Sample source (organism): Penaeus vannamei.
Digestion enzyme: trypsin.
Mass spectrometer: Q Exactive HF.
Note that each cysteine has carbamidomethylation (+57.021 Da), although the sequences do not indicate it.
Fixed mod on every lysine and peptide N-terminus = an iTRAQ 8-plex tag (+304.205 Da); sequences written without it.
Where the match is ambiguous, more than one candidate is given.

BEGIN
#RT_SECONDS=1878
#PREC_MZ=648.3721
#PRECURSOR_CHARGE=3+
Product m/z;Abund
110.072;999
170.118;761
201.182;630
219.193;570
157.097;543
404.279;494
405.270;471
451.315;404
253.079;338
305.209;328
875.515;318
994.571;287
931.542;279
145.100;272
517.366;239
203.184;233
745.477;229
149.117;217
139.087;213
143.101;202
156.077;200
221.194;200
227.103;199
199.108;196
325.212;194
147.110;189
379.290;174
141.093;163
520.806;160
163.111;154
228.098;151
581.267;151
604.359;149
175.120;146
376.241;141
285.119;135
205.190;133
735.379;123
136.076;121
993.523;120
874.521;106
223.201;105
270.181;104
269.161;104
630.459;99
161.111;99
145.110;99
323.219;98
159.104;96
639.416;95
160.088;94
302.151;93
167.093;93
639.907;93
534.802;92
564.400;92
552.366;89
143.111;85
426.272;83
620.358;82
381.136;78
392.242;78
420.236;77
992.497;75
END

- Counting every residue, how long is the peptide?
  The peptide is 12 residues long.

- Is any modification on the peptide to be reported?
  No modification to report.

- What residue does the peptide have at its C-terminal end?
  K, lysine.

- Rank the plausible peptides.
  VLIDEGHPEPTK
Probability correct: 99%
Also possible: none

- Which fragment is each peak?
  y1 +K at 451.315, y2 +T at 552.366, y3^2 +P at 325.212, y5 +PE at 875.515, b1 +V at 404.279, b2 +L at 517.366, b4 +ID at 745.477, b5 +E at 874.521, b6 +G at 931.542, b7^2 +H at 534.802, y6-18 at 994.571, Imm-H at 110.072

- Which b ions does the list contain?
  b1, b2, b4, b5, b6 and b7.

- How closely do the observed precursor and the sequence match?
  With a calculated m/z of 648.3734, the error comes to -2.1 ppm.